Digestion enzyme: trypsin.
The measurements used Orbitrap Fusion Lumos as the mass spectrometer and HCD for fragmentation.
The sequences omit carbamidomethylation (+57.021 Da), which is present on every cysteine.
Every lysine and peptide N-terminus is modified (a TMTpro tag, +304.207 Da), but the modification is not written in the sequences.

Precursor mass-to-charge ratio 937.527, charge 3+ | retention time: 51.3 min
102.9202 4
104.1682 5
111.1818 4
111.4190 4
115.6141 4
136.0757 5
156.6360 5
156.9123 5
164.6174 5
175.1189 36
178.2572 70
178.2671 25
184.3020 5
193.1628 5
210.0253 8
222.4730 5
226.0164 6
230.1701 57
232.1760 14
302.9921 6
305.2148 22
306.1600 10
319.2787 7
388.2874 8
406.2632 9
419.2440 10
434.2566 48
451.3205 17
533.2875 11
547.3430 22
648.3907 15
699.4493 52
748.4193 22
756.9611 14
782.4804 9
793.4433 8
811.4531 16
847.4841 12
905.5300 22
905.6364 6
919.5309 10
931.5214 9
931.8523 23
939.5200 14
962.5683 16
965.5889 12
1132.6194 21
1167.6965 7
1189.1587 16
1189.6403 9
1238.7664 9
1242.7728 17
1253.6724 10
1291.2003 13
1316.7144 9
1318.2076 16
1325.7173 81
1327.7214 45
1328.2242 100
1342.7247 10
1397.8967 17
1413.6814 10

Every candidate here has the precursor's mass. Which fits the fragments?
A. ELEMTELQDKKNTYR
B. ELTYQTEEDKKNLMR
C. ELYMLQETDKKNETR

Candidate B. Tally of matched b and y ions: 5 for A, 16 for B and 5 for C.

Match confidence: confident, 99%
Ion assignments:
175.1189,y1
306.1600,y2
419.2440,y3
533.2875,y4
965.5889,y5
1397.8967,y6
699.4493,y6++
756.9611,y7++
1132.6194,y13++
1189.1587,y14++
434.2566,b1
547.3430,b2
648.3907,b3
811.4531,b4
939.5200,b5
1413.6814,b9
793.4433,b4-H2O
406.2632,a1
931.5214,prec-H2O+++
931.8523,prec-NH3+++
136.0757,immonium Y
305.2148,intact tag